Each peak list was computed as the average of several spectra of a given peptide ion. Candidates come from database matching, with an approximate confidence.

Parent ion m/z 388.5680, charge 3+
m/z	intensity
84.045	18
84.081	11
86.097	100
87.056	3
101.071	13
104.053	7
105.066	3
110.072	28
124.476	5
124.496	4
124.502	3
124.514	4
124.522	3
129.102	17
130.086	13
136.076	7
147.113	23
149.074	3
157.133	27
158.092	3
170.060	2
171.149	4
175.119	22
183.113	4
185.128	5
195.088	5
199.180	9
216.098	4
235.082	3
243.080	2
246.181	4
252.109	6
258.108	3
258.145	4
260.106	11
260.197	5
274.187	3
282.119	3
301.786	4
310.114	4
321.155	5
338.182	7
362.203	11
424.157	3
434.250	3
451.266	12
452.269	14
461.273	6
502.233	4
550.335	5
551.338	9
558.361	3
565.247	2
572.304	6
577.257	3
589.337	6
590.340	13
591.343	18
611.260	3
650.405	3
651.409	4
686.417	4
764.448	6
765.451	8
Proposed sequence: LLNHQGQLIK, probability 0.90
Formula: C52H90N16O14 | Theoretical neutral mass: 1162.6822 Da | Intensity explained: 44% | From protein: Intermembrane transport lipoprotein PqiC (pqiC, P0AB10) | Organism: Escherichia coli
Fragment matches:
imm. Q-NH3 84.05
imm. K-NH3 84.08
imm. L/I 86.10
imm. N 87.06
imm. Q 101.07
imm. H 110.07
y1-H2O 129.10
y1-NH3 130.09
y1 147.11
a2 199.18
y2 260.20
y5 558.36
y6 686.42

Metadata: Organism: Escherichia coli. The technique used to fragment the peptides was HCD.